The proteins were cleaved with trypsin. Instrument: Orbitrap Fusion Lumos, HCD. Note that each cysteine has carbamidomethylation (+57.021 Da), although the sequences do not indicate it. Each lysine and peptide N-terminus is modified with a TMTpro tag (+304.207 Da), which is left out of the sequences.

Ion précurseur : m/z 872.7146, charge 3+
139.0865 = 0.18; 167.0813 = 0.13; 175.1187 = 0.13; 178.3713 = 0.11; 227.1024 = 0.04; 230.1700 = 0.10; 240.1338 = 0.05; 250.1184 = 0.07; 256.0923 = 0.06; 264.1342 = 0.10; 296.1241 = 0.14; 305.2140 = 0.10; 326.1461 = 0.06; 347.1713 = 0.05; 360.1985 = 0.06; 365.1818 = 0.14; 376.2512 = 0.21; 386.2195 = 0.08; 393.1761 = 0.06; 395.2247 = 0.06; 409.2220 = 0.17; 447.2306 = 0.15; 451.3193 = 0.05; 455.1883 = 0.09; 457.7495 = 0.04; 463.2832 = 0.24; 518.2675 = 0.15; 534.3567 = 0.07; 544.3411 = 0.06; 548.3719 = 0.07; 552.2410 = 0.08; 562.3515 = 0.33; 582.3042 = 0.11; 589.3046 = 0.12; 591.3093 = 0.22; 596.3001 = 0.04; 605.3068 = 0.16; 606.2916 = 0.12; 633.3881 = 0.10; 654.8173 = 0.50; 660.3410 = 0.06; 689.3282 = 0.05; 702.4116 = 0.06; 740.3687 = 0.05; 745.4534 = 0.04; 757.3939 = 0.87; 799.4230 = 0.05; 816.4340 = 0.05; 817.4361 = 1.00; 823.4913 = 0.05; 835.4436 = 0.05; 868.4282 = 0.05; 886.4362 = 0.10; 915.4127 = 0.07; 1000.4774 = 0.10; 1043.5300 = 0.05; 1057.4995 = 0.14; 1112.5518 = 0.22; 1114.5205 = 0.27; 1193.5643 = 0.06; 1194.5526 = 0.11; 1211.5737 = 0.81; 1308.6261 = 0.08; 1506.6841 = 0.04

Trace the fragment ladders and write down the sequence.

For precursor m/z 872.7146 and charge 3+: neutral mass 2615.122 Da.

We read the y series from the C-terminus, starting from water plus a proton (19.018):
y1 175.1187: +156.1009 = R
y3 360.1985: +185.0798 = possibly A + N, or G + Q
y4 447.2306: +87.0321 = S
y5 518.2675: +71.0369 = A
y6 589.3046: +71.0371 = A
y7 660.3410: +71.0364 = A
y8 757.3939: +97.0529 = P
y9 886.4362: +129.0423 = E
y10 1000.4774: +114.0412 = N
y11 1057.4995: +57.0221 = G
y12 1114.5205: +57.0210 = G
y13 1211.5737: +97.0532 = P
y14 1308.6261: +97.0524 = P
Last y -> MH+ (whole peptide): 1307.50 = a gap, left open

The b series is read from the N-terminus and starts from a proton (1.007):
b1 376.2512: +375.2439 = A with the terminal +304.21
b2 463.2832: +87.0320 = S
b3 562.3515: +99.0683 = V
b4 633.3881: +71.0366 = A
b? 915.4127: +282.0246 = a gap, left open

b 915.4127 plus y 1308.6261 differs from the neutral mass plus two protons by 393.10 = a gap, left open

Combined: ASVA[gap 282.0246][gap 393.10]PPGGNEPAAAS[gap 185.0798]R. These steps give only the mass of each gap.

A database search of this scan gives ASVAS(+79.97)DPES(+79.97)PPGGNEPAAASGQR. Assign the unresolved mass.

The gap of 282.0246 is S(+79.97)D, calculated 282.025.
The gap of 393.10 is PES(+79.97), calculated 393.094.
The gap of 185.0798 is GQ, calculated 185.080.
Total: 2615.123 Da calculated, 2615.122 Da from the precursor.

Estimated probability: 99%
Annotation: 175.1187 is y1, 360.1985 is y3, 447.2306 is y4, 518.2675 is y5, 589.3046 is y6, 660.3410 is y7, 757.3939 is y8, 886.4362 is y9, 1000.4774 is y10, 1057.4995 is y11, 1114.5205 is y12, 1211.5737 is y13, 606.2916 is y13++, 1308.6261 is y14, 654.8173 is y14++, 376.2512 is b1, 463.2832 is b2, 562.3515 is b3, 633.3881 is b4, 915.4127 is b6, 740.3687 is y8-NH3, 868.4282 is y9-H2O, 1193.5643 is y13-H2O, 1194.5526 is y13-NH3, 689.3282 is y15-H3PO4++, 1506.6841 is y16-H3PO4, 544.3411 is b3-H2O, 702.4116 is b5-H3PO4, 817.4361 is b6-H3PO4, 1043.5300 is b8-H3PO4, 534.3567 is a3, 227.1024 is int. PE, 240.1338 is int. PAA, 326.1461 is int. PGGN, 455.1883 is int. PGGNE, 552.2410 is int. PPGGNE, 305.2140 is whole tag